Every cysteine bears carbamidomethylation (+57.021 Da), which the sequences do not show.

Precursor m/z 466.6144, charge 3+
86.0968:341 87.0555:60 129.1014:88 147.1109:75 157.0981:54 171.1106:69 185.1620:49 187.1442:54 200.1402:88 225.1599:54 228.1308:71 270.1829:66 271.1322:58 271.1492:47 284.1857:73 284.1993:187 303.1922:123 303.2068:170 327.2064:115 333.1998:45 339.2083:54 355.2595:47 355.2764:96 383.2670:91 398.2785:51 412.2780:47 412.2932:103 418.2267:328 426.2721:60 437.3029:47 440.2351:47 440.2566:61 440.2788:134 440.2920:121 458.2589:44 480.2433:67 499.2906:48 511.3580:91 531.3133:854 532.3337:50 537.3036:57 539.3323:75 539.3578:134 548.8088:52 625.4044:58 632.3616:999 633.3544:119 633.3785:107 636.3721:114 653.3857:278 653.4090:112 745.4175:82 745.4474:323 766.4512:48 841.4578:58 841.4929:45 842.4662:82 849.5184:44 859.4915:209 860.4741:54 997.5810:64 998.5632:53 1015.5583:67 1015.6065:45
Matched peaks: y1 = 147.1109, y3 = 303.2068, y4 = 418.2267, y5 = 531.3133, y6 = 632.3616, y7 = 745.4474, y8 = 859.4915, y10 = 1015.5583, b2 = 171.1106, b3 = 284.1993, b4 = 383.2670, b5 = 440.2920, b6 = 539.3578, b7 = 653.4090, y1-H2O = 129.1014, y8-H2O = 841.4929, y8-NH3 = 842.4662, y10-H2O = 997.5810, y10-NH3 = 998.5632, y10-H2O(2+) = 499.2906, b7-NH3 = 636.3721, b9-H2O = 849.5184, a5 = 412.2932, a6 = 511.3580, a7 = 625.4044, internal VG = 157.0981, internal GLV = 270.1829, internal VNL = 327.2064, Imm-L/I = 86.0968, Imm-N = 87.0555
Likeliest peptide: LGLVGVNLTLDGVK [99%]
PTMs: none
Elemental formula: C63H112N16O19
Mass error: -5.4 ppm
Intensity explained: 68%
Bonds covered: 11 of 13
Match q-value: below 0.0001
Taxon: Homo sapiens

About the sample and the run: The sample was prepared from Homo sapiens. Protease: trypsin. Recorded on TripleTOF 5600.